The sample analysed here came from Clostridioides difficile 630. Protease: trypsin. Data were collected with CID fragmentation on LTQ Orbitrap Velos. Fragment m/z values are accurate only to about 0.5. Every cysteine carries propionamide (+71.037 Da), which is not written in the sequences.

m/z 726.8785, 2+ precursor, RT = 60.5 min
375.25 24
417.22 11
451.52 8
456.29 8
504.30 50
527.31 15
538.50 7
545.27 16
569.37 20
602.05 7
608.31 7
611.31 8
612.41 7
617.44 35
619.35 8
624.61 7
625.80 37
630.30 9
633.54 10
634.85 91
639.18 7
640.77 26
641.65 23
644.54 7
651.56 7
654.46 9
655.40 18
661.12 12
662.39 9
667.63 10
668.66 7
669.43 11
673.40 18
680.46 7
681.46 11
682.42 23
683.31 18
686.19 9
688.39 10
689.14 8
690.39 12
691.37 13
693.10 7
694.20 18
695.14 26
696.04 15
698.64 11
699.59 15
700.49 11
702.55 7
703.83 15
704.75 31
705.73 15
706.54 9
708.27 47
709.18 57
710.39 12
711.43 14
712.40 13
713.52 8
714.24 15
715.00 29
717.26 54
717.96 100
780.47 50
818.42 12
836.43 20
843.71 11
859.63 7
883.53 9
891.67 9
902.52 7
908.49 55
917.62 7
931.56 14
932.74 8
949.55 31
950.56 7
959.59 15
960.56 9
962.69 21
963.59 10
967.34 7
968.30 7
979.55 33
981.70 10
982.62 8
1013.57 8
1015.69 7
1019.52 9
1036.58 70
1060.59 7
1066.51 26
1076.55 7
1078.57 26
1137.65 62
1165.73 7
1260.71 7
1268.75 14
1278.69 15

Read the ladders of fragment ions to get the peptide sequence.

The precursor ion at m/z 726.8785 carries charge 2+, so its neutral mass is 1451.742 Da.

y-ion ladder, read starting at the C-terminus, from H2O plus a proton (19.018):
y ion 375.25: +356.23 = residues left unassigned
y ion 504.30: +129.05 = E
y ion 617.44: +113.14 = L/I
y ion 780.47: +163.03 = Y
y ion 908.49: +128.02 = K/Q
y ion 979.55: +71.06 = A
y ion 1036.58: +57.03 = G
y ion 1137.65: +101.07 = T
y ion 1268.75: +131.10 = M
Delta mass, final y ion to intact peptide (MH+): 184.00 = a gap (could be A + L/I, or P + S, in either order)

b ladder, read from the N-terminal end, beginning with a proton (1.007):
b ion 417.22: +416.21 = residues left unassigned
b ion 545.27: +128.05 = a gap (could be K/Q, or A + G, in either order)
b ion 673.40: +128.13 = K/Q
b ion 836.43: +163.03 = Y
b ion 949.55: +113.12 = L/I
b ion 1078.57: +129.02 = E
b ion 1165.73: +87.16 = S
b ion 1278.69: +112.96 = L/I
Remaining mass between the last b ion and MH+ - H2O: 156.05 = R

These steps get as far as [184.00]MTGA(K/Q)YLESLR, leaving the gaps open. Leu and Ile weigh the same, so both are written L.

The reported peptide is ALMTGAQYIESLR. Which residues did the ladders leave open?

184.00: AL, 184.121 by calculation
Peptide mass: 1451.744 Da (calculated).

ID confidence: 99%
Fragment assignments:
  375.25 y3
  504.30 y4
  617.44 y5
  780.47 y6
  908.49 y7
  979.55 y8
  1036.58 y9
  1137.65 y10
  569.37 y10²⁺
  1268.75 y11
  634.85 y11²⁺
  691.37 y12²⁺
  417.22 b4
  545.27 b6
  673.40 b7
  836.43 b8
  949.55 b9
  1078.57 b10
  1165.73 b11
  1278.69 b12
  1019.52 y9-NH3
  456.29 b5-H2O
  527.31 b6-H2O
  655.40 b7-H2O
  818.42 b8-H2O
  931.56 b9-H2O
  1060.59 b10-H2O
  1260.71 b12-H2O
  717.96 p-H2O²⁺
  932.74 b9-H2O isotope
  950.56 b9 isotope